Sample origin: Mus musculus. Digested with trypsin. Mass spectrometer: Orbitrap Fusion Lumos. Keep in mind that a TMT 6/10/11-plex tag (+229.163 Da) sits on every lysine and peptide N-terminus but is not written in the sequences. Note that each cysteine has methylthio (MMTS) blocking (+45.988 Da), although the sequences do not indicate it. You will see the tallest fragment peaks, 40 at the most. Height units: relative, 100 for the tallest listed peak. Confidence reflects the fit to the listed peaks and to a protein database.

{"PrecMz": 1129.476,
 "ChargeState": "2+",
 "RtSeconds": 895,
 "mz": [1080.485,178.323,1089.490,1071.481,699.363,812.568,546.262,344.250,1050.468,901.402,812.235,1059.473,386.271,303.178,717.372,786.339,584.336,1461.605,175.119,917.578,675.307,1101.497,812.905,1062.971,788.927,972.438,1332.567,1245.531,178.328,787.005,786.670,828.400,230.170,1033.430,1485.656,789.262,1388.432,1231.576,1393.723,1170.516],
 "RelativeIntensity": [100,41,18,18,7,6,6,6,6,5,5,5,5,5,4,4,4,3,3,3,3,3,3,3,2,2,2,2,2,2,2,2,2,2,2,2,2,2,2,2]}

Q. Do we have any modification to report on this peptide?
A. Modified: yes (phosphorylation on S3).

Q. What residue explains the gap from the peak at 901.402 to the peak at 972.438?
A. Here the gap is 71.036, a match for alanine (A) with its residue mass of 71.037.

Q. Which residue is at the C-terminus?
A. Arginine [R].

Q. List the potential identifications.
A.
1. RES(ph)DESGESAPEEGGEGAR - 98%

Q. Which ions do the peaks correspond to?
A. 175.119 [y_1]; 230.170 [cleaved tag]; 303.178 [y_3]; 386.271 [b_1]; 546.262 [y_6]; 584.336 [b_3-H3PO4]; 675.307 [y_7]; 699.363 [b_4-H3PO4]; 786.339 [y_8-H2O]; 828.400 [b_5-H3PO4]; 901.402 [y_9]; 972.438 [y_10]; 1059.473 [y_11]; 1080.485 [precursor-H3PO4^2+]; 1101.497 [b_8-H3PO4]; 1245.531 [y_13]; 1332.567 [y_14]; 1461.605 [y_15]; 1485.656 [b_12-H3PO4]